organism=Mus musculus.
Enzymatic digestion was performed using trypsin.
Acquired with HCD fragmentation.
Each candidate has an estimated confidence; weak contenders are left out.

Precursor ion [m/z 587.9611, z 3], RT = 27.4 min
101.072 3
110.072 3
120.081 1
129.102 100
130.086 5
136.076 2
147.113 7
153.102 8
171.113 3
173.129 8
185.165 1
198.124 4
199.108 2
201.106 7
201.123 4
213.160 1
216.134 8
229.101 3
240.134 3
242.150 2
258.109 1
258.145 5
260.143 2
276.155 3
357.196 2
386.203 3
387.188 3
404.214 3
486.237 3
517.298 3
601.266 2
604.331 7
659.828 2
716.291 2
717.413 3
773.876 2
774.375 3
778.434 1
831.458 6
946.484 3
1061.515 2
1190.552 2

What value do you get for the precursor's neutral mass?
The calculation (m/z − 1.00728) × 3 returns 1760.861 Da.

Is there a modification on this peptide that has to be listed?
Yes - deamidation on N8.

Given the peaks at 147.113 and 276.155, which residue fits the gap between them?
A gap of 129.042 fits glutamate (E), residue mass 129.043.

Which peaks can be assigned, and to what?
ion	m/z
imm. Q	101.072
y1-18	129.102
y1-17	130.086
y1	147.113
b2-18	198.124
b2-17	199.108
b2	216.134
y2-18	258.145
y2	276.155
int. KPM	357.196
y3-18	386.203
y3-17	387.188
y3	404.214
int. PMKE	486.237
y4	517.298
int. PMKED	601.266
y5	604.331
y11^2	659.828
int. PMKEDN[Deamidated]	716.291
y6	717.413
y13^2	773.876
y13^2 13C	774.375
y7	831.458
y8	946.484
y9	1061.515
y10	1190.552

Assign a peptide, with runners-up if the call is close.
1. SKPMKEDN[Deamidated]NLSLQEK (confidence 90%)
2. SKPMKEDNN[Deamidated]LSLQEK (confidence 5%)
Same sequence; the site is what is uncertain.

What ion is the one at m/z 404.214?
For m/z 404.214, the assignment is y3: the last 3 residues (QEK), charge 1+.

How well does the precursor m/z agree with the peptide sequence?
0.0 ppm, based on a calculated m/z of 587.9611.

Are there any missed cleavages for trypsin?
1 (after K5).

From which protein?
Ras GTPase-activating-like protein IQGAP1 (Iqgap1, Q9JKF1), residues 1441 to 1455.